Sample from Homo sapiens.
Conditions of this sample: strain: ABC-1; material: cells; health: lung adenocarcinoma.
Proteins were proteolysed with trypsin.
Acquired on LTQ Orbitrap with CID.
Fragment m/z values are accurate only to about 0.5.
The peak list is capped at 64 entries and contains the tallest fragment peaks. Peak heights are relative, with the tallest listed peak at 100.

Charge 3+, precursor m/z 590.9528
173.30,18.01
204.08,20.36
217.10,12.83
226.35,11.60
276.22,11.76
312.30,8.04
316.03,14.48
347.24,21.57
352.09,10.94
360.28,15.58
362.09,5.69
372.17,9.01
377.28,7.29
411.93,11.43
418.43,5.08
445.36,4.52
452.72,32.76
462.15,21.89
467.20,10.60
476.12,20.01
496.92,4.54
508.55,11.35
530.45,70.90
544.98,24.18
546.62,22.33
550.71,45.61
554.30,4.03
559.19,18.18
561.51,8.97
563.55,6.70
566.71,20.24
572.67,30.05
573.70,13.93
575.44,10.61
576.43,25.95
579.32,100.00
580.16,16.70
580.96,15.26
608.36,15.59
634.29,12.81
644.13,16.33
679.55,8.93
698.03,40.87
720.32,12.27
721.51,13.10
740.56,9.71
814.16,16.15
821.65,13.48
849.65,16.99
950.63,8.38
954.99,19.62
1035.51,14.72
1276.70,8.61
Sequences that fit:
- GHTQAPQTTQESQTTR [0.99]
Calculated monoisotopic mass: 1769.8293 Da
Source protein: Mucin-4 (MUC4, Q99102)
Neutral mass: 1769.837 Da
Ions assigned:
173.30,18.01 (?)
204.08,20.36 (?)
217.10,12.83 (?)
226.35,11.60 (?)
276.22,11.76 (y2+)
312.30,8.04 (?)
316.03,14.48 (?)
347.24,21.57 (?)
352.09,10.94 (?)
360.28,15.58 (y3-NH3+)
362.09,5.69 (?)
372.17,9.01 (?)
377.28,7.29 (y3+)
411.93,11.43 (?)
418.43,5.08 (?)
445.36,4.52 (?)
452.72,32.76 (b9-H2O++)
462.15,21.89 (b9++)
467.20,10.60 (?)
476.12,20.01 (y8++)
496.92,4.54 (?)
508.55,11.35 (?)
530.45,70.90 (?)
544.98,24.18 (?)
546.62,22.33 (?)
550.71,45.61 (?)
554.30,4.03 (?)
559.19,18.18 (?)
561.51,8.97 (?)
563.55,6.70 (?)
566.71,20.24 (?)
572.67,30.05 (?)
573.70,13.93 (?)
575.44,10.61 (?)
576.43,25.95 (?)
579.32,100.00 (?)
580.16,16.70 (?)
580.96,15.26 (?)
608.36,15.59 (?)
634.29,12.81 (b12++)
644.13,16.33 (?)
679.55,8.93 (?)
698.03,40.87 (b13++)
720.32,12.27 (b7+)
721.51,13.10 (y6+)
740.56,9.71 (?)
814.16,16.15 (?)
821.65,13.48 (?)
849.65,16.99 (y7+)
950.63,8.38 (y8+)
954.99,19.62 (?)
1035.51,14.72 (?)
1276.70,8.61 (y11+)